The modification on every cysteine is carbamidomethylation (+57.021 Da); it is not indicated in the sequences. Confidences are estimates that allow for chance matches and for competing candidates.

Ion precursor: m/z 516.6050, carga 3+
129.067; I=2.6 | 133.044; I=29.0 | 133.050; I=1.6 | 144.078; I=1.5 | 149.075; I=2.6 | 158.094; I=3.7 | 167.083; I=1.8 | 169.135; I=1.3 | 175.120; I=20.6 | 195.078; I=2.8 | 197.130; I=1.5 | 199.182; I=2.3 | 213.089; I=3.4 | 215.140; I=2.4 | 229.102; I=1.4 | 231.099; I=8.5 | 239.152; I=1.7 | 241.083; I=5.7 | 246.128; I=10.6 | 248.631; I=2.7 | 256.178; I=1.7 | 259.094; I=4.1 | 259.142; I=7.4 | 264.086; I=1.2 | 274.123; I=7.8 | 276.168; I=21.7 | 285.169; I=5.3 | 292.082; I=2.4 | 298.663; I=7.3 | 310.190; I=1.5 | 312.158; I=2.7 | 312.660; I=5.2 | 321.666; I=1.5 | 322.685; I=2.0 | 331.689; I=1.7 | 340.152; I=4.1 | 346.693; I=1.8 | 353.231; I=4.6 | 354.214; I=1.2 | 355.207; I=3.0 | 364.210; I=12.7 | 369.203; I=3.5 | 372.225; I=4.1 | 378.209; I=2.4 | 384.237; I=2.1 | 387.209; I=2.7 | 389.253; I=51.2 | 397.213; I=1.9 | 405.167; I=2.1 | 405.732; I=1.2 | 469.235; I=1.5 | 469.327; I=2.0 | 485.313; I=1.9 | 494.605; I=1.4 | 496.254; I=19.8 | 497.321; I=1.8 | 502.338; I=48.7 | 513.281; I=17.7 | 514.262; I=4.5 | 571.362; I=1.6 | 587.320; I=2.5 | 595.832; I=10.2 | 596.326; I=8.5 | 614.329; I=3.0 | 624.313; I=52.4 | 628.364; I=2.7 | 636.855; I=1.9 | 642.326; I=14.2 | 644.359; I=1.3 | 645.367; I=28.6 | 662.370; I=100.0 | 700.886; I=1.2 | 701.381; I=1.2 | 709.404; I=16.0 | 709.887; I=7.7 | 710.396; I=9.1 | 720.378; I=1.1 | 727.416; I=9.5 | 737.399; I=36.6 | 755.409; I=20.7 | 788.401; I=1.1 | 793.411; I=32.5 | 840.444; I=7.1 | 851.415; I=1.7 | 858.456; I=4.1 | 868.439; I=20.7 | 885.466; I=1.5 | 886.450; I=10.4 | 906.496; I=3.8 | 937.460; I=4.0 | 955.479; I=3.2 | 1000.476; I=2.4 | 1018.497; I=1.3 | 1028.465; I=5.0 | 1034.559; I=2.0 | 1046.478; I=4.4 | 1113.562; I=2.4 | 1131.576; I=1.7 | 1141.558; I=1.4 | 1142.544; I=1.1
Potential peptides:
#1 EEVRQLMCLLTR (confident, 99%)
Theoretical neutral mass: 1546.7960 Da
Error: -1.8 ppm
Explained intensity: 84%
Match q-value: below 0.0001
Order taken from the database: none
Ions assigned: 175.120 (y1), 276.168 (y2), 389.253 (y3), 502.338 (y4), 662.370 (y5), 331.689 (y5^2), 793.411 (y6), 397.213 (y6^2), 906.496 (y7), 1034.559 (y8), 595.832 (y9^2), 645.367 (y10^2), 709.887 (y11^2), 259.094 (b2), 514.262 (b4), 642.326 (b5), 321.666 (b5^2), 755.409 (b6), 378.209 (b6^2), 886.450 (b7), 1046.478 (b8), 158.094 (y1-NH3), 259.142 (y2-NH3), 372.225 (y3-NH3), 485.313 (y4-NH3), 644.359 (y5-H2O), 322.685 (y5-H2O^2), 587.320 (y9-NH3^2), 636.855 (y10-NH3^2), 700.886 (y11-H2O^2), 701.381 (y11-NH3^2), 241.083 (b2-H2O), 340.152 (b3-H2O), 496.254 (b4-H2O), 248.631 (b4-H2O^2), 624.313 (b5-H2O), 312.660 (b5-H2O^2), 737.399 (b6-H2O), 369.203 (b6-H2O^2), 868.439 (b7-H2O), 1028.465 (b8-H2O), 1141.558 (b9-H2O), 1142.544 (b9-NH3), 231.099 (a2), 614.329 (a5), 727.416 (a6), 858.456 (a7), 197.130 (int. LT-H2O), 215.140 (int. LT), 246.128 (int. CL-CO), 256.178 (int. VR), 264.086 (int. MC-CO), 274.123 (int. CL), 285.169 (int. RQ), 292.082 (int. MC), 384.237 (int. VRQ), 387.209 (int. CLL), 405.167 (int. LMC), 497.321 (int. VRQL), 513.281 (int. EVRQ), 133.044 (imm. C(cam))

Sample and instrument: The proteins had been digested by trypsin. Fragment spectra were generated by HCD and measured on Orbitrap Exploris 480.